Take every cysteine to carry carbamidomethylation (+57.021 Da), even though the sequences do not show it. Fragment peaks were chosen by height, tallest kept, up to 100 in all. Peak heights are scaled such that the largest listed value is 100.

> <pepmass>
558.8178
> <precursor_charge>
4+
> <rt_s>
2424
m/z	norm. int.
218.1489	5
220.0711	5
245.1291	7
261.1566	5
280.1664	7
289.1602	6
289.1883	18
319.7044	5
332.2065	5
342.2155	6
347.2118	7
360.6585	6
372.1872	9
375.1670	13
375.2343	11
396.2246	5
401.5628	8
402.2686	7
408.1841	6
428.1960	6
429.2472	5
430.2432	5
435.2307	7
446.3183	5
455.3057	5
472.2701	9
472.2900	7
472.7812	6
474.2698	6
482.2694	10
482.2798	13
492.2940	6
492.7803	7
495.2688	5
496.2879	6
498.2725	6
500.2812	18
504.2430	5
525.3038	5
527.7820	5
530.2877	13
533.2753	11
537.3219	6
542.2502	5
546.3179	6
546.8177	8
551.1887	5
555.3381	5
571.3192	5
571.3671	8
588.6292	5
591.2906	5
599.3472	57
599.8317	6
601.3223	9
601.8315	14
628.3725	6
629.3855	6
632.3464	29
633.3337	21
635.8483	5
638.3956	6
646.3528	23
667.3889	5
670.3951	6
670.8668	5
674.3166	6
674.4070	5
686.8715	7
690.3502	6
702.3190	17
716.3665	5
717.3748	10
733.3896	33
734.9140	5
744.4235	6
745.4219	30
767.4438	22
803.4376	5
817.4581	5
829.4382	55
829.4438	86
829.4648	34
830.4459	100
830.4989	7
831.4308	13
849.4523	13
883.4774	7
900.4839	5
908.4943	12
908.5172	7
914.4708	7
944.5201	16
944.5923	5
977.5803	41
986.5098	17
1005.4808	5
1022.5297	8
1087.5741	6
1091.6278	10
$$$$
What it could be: {"KVNSAVFPGLQGGPLEHVIAAK": 0.99}
Elemental formula: C102H166N28O28; Calculated mass: 2231.2426 Da; Neutral mass: 2231.242 Da; Order not fixed by the main ion series: K1-N3, P8-G9, L10-Q11, P14-L15, H17-V18, A21-K22
Labelled peaks: 218.1489 y2 | 289.1883 y3 | 319.7044 y6++ | 342.2155 b3 | 372.1872 VNSA internal | 396.2246 PGLQ internal | 402.2686 y4 | 429.2472 b4 | 472.2900 a5 | 482.2694 b5-H2O | 496.2879 y15+++ | 500.2812 b5 | 546.3179 y11++ | 546.8177 y11++ 13C | 571.3192 b11++ | 599.3472 b6 | 599.8317 b12++ | 601.8315 y12-NH3++ | 638.3956 y6 | 686.8715 y14-NH3++ | 734.9140 y15-H2O++ | 767.4438 y7 | 817.4581 y16++ | 883.4774 b9-NH3 | 900.4839 b9 | 977.5803 y9 | 1091.6278 y11

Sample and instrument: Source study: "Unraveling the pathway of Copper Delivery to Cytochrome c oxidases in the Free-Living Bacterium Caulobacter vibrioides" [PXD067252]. Sample species: Caulobacter vibrioides NA1000. Sample details: strain: NA1000; material: whole cells. Proteolysis was carried out with trypsin. Run on timsTOF Pro.